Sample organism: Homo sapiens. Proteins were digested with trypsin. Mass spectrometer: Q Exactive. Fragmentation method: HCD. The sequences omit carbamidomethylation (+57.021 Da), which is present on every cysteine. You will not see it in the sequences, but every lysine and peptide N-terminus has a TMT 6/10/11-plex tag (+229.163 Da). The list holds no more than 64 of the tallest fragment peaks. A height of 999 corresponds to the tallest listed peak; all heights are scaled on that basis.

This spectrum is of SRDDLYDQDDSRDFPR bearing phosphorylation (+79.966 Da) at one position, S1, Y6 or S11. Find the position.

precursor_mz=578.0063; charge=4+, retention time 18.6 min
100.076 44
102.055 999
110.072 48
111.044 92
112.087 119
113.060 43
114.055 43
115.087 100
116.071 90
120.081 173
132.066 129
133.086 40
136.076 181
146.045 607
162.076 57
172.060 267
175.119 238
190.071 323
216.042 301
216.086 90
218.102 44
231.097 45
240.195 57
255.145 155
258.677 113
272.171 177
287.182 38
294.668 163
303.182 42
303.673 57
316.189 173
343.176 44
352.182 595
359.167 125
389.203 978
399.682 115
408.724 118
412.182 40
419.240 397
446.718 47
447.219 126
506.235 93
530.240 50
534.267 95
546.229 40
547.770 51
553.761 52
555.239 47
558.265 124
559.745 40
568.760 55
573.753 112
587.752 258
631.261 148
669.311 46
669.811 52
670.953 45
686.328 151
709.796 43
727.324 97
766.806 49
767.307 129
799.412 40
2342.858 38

Fits Y6, not S1: b3^2 at 294.668, b4^2 at 352.182 and b5^2 at 408.724. Evidence: y6^2 at 389.203, b6^2 at 530.240 and b7^2 at 587.752. Fits Y6. Does not fit S11. The site turns out to be Y6: SRDDLY(+79.97)DQDDSRDFPR.

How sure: very high
Identified fragments: 175.12 y1, 272.17 y2, 419.24 y3, 534.27 y4, 389.20 y6^2, 446.72 y7^2, 294.67 b3^2, 352.18 b4^2, 408.72 b5^2, 530.24 b6^2, 587.75 b7^2, 766.81 b10^2, 255.15 y2-17, 559.75 y9-17^2, 686.33 b4-17, 343.18 b4-18^2, 799.41 b5-17, 573.75 precursor-17^4, 359.17 internal-DSR, 506.24 internal-SRDF, 112.09 R-17 immonium, 120.08 F immonium, 136.08 Y immonium, 216.04 Y(ph) immonium